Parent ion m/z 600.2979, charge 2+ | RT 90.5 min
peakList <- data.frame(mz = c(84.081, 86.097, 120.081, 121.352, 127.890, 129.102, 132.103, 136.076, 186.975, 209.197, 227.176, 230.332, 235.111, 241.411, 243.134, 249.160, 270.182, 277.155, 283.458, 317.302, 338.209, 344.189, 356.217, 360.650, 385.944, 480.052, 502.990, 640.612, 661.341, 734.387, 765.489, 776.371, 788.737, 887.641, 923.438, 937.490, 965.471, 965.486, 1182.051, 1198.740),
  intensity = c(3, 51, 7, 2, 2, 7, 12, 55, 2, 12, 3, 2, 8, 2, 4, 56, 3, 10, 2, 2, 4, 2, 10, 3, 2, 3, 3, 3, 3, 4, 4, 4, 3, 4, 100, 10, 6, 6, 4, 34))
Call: YLFDRNGVCL - 0.99
Modifications: none; Calculated monoisotopic mass: 1198.5805 Da; Error: +0.6 ppm; Bonds covered: 5 of 9; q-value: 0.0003; Protein match: Trafficking protein particle complex subunit 1 (TRAPPC1, Q9Y5R8); Protein's organism: Homo sapiens; Stretches of unproven order: Y1-L2, R5-V8
Assigned peaks: y8 (923.438); a2 (249.160); imm Y (136.076); imm L/I (86.097); y1 (132.103); a8 (937.490); b2 (277.155); y2 (235.111); imm F (120.081); b8 (965.486); y7 (776.371); y6 (661.341)

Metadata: Origin (species): Homo sapiens. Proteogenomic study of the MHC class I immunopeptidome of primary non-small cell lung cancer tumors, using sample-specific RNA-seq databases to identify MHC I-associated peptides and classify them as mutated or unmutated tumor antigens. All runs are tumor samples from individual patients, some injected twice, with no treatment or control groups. Enzyme field: none; sample not digested. Instrument | orbitrap.